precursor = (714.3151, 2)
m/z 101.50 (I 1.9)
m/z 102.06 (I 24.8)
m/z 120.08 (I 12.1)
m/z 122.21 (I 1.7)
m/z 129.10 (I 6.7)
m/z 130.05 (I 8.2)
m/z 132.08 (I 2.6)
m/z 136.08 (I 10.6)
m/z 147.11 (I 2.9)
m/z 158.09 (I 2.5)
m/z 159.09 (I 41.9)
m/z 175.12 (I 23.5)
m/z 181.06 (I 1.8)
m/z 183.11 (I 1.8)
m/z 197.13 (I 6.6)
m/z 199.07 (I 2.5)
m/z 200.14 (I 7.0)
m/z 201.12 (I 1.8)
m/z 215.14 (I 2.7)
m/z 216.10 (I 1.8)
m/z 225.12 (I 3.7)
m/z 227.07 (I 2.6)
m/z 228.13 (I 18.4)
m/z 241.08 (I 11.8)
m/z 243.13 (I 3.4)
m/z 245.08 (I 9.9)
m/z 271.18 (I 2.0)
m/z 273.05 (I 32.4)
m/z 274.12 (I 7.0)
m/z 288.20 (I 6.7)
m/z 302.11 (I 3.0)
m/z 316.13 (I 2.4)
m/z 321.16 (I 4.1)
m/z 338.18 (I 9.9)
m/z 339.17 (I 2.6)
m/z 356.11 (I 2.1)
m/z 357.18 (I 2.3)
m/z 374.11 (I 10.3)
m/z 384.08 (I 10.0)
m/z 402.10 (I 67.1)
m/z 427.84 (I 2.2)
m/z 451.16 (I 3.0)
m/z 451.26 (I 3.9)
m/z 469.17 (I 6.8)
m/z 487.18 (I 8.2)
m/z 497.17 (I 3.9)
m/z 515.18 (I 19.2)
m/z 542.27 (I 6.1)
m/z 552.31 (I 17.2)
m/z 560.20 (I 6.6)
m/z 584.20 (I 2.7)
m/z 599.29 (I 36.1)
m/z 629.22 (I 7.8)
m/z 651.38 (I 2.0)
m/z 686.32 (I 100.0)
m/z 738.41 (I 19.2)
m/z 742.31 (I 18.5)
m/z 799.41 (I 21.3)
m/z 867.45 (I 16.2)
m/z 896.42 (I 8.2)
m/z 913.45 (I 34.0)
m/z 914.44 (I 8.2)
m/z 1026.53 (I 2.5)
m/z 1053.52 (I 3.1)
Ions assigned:
m/z 102.06: imm. E
m/z 120.08: imm. F
m/z 136.08: imm. Y
m/z 158.09: y1-17
m/z 175.12: y1
m/z 183.11: int(IS-18)
m/z 200.14: int(LN-28)
m/z 201.12: int(IS)
m/z 215.14: int(EL-28)
m/z 225.12: int(EL-18)
m/z 228.13: int(LN)
m/z 243.13: int(EL)
m/z 273.05: b2
m/z 321.16: y2-17
m/z 338.18: y2
m/z 339.17: int(ELN-18)
m/z 357.18: int(ELN)
m/z 384.08: b3-18
m/z 402.10: b3
m/z 487.18: a4
m/z 497.17: b4-18
m/z 515.18: b4
m/z 542.27: y4
m/z 599.29: y5
m/z 629.22: b5
m/z 686.32: y6
m/z 742.31: b6
m/z 799.41: y7
m/z 896.42: y8-17
m/z 913.45: y8
m/z 1026.53: y9
Shortlist:
* C[Pyro-carbamidomethyl]EELNISGGFYR [likely, 75%]
Precursor neutral mass: 1426.616 Da

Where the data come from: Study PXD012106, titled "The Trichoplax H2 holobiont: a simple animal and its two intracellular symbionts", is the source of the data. Sample: Trichoplax sp. H2. Experimental condition: material: whole animals. Protease for the digest: trypsin. Acquisition: HCD on Q Exactive.